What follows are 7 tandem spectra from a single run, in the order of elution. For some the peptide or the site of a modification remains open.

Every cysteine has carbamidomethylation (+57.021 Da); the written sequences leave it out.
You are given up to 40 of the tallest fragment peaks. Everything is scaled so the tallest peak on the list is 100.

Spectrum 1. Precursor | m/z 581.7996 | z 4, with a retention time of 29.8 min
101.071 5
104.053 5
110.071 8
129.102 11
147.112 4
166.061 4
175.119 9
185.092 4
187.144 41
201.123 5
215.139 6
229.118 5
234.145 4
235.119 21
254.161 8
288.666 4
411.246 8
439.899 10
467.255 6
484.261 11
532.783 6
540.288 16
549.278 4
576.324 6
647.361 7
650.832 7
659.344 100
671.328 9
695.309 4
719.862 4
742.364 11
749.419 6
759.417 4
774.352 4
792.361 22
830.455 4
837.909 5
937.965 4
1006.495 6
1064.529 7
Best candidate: TLPHSLGGAGDPRPPQAMEVHR with an M+1 precursor
Est. probability: 0.90
Intensity explained: 76%
Explained peaks: 101.07 imm Q, 104.05 imm M, 110.07 imm H, 175.12 y1, 187.14 a2, 201.12 internal SL, 215.14 b2, 229.12 internal EV, 235.12 internal PH, 254.16 internal PR, 411.25 y3, 439.90 y11+++, 540.29 y4, 549.28 internal PHSLGG, 576.32 internal PRPPQ, 647.36 internal PRPPQA, 650.83 y11-NH3++, 659.34 y11++, 671.33 y5, 742.36 y6, 837.91 y16++, 937.97 y18++, 1006.50 b11, 1064.53 y9

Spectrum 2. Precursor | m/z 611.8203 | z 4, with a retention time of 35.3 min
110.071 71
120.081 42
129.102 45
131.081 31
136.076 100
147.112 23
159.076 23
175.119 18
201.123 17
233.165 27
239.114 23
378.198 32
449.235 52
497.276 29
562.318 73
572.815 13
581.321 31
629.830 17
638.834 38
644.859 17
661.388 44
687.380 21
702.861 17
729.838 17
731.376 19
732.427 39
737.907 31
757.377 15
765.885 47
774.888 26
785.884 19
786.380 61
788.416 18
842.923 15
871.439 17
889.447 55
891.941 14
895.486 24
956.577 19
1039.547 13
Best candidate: HTLTVREVGPADQGSYAVIAGSSK with an M+1 precursor
Est. probability: 0.99
Intensity explained: 63%
Explained peaks: 110.07 imm H, 129.10 y1-H2O, 136.08 imm Y, 147.11 y1, 201.12 internal TV, 239.11 b2, 378.20 y4, 449.24 y5, 497.28 b9++, 562.32 y6, 581.32 b11++, 629.83 b12-H2O++, 638.83 b12++, 661.39 y7, 702.86 b13++, 731.38 b14++, 732.43 y8, 765.89 b15-H2O++, 774.89 b15++, 891.94 b17++, 895.49 y9, 1039.55 y11

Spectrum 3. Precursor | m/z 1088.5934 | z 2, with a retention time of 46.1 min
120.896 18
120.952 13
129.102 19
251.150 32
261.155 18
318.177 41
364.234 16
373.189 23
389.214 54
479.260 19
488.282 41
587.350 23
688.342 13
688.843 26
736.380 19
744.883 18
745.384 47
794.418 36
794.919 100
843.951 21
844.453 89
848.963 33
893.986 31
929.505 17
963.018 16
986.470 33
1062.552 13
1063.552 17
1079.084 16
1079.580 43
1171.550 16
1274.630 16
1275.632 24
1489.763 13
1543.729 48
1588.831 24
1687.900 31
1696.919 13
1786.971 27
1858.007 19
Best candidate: IHLDCPGRIPDTIVVVAGNK with an M+2 precursor
Est. probability: 0.99
Intensity explained: 65%
Explained peaks: 129.10 y1-H2O, 251.15 b2, 261.16 y2, 318.18 y3, 364.23 b3, 389.21 y4, 479.26 b4, 488.28 y5, 587.35 y6, 688.34 b12++, 688.84 b12++ M+1, 744.88 b13++, 745.38 b13++ M+1, 794.42 b14++, 794.92 b14++ M+1, 843.95 b15++, 844.45 b15++ M+1, 1062.55 b9, 1063.55 b9 M+1, 1079.08 prec-NH3++, 1079.58 prec-NH3++ M+1, 1274.63 b11, 1275.63 b11 M+1

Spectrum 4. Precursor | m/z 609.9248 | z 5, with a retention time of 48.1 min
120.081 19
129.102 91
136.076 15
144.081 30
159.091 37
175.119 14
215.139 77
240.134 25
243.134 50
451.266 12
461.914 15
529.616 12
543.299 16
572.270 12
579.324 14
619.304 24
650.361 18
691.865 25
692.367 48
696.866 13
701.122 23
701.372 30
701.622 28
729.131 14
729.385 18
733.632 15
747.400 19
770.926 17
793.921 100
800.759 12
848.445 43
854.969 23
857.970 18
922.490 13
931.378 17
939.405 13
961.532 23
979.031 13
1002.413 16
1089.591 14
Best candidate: IEWSKNETVIEKPTDALQITKEEVSR with an M+2 precursor
Est. probability: 0.85
Lower-ranked matches: another sequence or form, 0.15
Intensity explained: 47%
Explained peaks: 159.09 imm W, 175.12 y1, 215.14 a2, 243.13 b2, 529.62 y14+++, 619.30 y5, 729.39 b12++, 747.40 y6, 793.92 y14++, 800.76 y21+++, 848.45 y7, 857.97 y15++, 922.49 y16++, 961.53 y8, 979.03 y17++, 1089.59 y9

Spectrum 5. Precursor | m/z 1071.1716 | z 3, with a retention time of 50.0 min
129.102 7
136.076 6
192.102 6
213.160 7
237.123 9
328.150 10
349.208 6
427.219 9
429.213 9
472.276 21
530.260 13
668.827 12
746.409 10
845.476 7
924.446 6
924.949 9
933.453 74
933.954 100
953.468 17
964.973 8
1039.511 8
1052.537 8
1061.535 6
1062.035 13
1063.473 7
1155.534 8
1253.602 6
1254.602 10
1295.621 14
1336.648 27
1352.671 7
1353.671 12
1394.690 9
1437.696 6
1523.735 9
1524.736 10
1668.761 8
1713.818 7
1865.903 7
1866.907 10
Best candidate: YTPSSTSASEFSVPPYATPEAQEEEIVHR with an M+2 precursor
Est. probability: 0.60
Lower-ranked matches: another sequence or form, 0.40
Explained peaks: 136.08 imm Y, 237.12 a2, 328.15 internal TPE, 429.21 internal PPYA, 530.26 internal PPYAT, 668.83 y11++, 924.45 y16-H2O++, 924.95 y16-NH3++, 933.45 y16++, 933.95 y16++ M+1, 1039.51 y8, 1336.65 y11, 1437.70 y12, 1865.90 y16, 1866.91 y16 M+1

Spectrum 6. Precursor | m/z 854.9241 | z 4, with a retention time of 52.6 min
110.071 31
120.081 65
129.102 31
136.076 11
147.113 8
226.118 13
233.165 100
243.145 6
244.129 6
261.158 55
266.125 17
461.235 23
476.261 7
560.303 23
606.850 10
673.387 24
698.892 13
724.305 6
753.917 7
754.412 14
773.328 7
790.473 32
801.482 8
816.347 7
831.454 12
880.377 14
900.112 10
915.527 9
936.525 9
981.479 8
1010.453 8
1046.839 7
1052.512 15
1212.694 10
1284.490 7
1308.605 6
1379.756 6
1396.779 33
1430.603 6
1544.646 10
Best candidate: FIVDGWHEMDAENPLHQPSPSLNKLVAENK with an M+1 precursor
Est. probability: 0.90
Intensity explained: 85%
Explained peaks: 110.07 imm H, 120.08 imm F, 129.10 y1-H2O, 147.11 y1, 226.12 internal QP, 233.17 a2, 243.15 y2-H2O, 244.13 y2-NH3, 261.16 b2, 266.13 internal HQ, 461.24 y4, 476.26 internal PLHQ, 560.30 y5, 606.85 y11++, 673.39 y6, 698.89 y13++, 753.92 y14-H2O++, 754.41 y14-NH3++, 801.48 y7, 831.45 y15++, 900.11 y24+++, 915.53 y8, 936.53 y17++, 1010.45 b17++, 1052.51 b28+++, 1212.69 y11, 1379.76 y13-NH3, 1396.78 y13, 1430.60 b12, 1544.65 b13

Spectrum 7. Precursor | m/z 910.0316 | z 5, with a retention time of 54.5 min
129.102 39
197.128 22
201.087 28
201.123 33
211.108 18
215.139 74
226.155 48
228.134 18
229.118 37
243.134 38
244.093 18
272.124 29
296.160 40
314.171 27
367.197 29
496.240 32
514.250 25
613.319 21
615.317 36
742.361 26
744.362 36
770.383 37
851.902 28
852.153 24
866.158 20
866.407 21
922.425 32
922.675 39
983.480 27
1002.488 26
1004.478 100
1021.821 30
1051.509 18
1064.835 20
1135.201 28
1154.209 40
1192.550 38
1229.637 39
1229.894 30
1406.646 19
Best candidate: ELAAEVEVQDGPNEDGEMFMRPGKLFDYFPKPYPNSEAAR with an M+2 precursor
Est. probability: 0.90
Intensity explained: 75%
Explained peaks: 201.09 internal AE, 201.12 internal EV-CO, 211.11 internal EV-H2O, 215.14 a2, 226.16 internal PK, 228.13 internal VQ, 229.12 internal EV, 243.13 b2, 244.09 internal QD, 272.12 internal AAE, 296.16 b3-H2O, 314.17 b3, 367.20 b4-H2O, 496.24 b5-H2O, 514.25 b5, 613.32 b6, 615.32 y11++, 742.36 b7, 744.36 y7, 770.38 y13++, 983.48 y25+++, 1004.48 y9, 1021.82 y26+++, 1064.84 y27+++, 1135.20 y29+++, 1154.21 y30+++, 1192.55 y31+++, 1229.64 y11

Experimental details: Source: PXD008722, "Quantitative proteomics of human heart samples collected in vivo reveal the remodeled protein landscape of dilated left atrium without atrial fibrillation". Biological source: Homo sapiens. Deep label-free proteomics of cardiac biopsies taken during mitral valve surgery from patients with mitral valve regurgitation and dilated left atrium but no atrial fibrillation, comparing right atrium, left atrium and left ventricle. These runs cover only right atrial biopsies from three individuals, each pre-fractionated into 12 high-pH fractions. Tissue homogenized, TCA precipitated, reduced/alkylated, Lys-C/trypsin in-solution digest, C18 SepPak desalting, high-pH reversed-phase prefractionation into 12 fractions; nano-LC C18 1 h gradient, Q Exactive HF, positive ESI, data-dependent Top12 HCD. Conditions of this sample: material: right atrium biopsy; clinical group: mitral valve regurgitation; fraction: 4. The peptides come from proteins digested with trypsin. Fragmentation technique: HCD.